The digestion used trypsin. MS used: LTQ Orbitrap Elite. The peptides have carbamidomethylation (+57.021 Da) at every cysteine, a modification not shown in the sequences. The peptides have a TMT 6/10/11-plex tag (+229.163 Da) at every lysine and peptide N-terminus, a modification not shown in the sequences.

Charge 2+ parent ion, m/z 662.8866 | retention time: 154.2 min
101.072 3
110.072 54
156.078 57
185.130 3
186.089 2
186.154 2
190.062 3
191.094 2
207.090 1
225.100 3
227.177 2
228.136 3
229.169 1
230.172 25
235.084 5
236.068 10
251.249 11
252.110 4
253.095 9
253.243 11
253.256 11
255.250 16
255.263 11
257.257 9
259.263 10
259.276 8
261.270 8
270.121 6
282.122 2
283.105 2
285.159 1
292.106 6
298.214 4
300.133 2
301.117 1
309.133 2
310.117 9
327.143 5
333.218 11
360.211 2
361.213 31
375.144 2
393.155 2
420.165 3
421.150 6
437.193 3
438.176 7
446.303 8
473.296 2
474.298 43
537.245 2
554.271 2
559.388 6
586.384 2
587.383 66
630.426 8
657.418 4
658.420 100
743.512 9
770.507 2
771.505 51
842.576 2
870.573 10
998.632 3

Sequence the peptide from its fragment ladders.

Converting the precursor at m/z 662.8866 (2+) to neutral mass gives 1323.759 Da.

Series: y; read from: C-terminus; start: water plus a proton (19.018):
y1 156.078: +137.060 = H
y2 270.121: +114.043 = N
y3 327.143: +57.022 = G
y5 554.271: +227.128 = a gap, perhaps A + R, or L/I + N, or Q + V
The whole peptide (MH+) lies 770.49 above the last y ion, matching unidentified residues

We read the b series from the N-terminus, starting from a proton (1.007):
b1 361.213: +360.206 = M with the terminal +229.16
b2 474.298: +113.085 = L/I
b3 587.383: +113.085 = L/I
b4 658.420: +71.037 = A
b5 771.505: +113.085 = L/I
b6 870.573: +99.068 = V
b7 998.632: +128.059 = Q
Step from the final b ion to the whole peptide (MH+ - H2O): 308.12 = unidentified residues

The peptide MLLALVQGNH is the match, with a theoretical mass of 1323.754 Da. The mass differences alone cannot distinguish L from I.

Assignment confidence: confident
Assigned peaks: 101.072 [immonium Q] | 110.072 [immonium H] | 156.078 [y1] | 185.130 [int(LA)] | 186.089 [int(QG)] | 227.177 [int(LL)] | 228.136 [int(VQ)] | 230.172 [intact tag] | 252.110 [y2-H2O] | 253.095 [y2-NH3] | 270.121 [y2] | 285.159 [int(VQG)] | 298.214 [int(LLA)] | 300.133 [int(QGN)] | 309.133 [y3-H2O] | 310.117 [y3-NH3] | 327.143 [y3] | 333.218 [a1] | 361.213 [b1] | 437.193 [y4-H2O] | 438.176 [y4-NH3] | 446.303 [a2] | 474.298 [b2] | 537.245 [y5-NH3] | 554.271 [y5] | 559.388 [a3] | 587.383 [b3] | 630.426 [a4] | 658.420 [b4] | 743.512 [a5] | 771.505 [b5] | 842.576 [a6] | 870.573 [b6] | 998.632 [b7]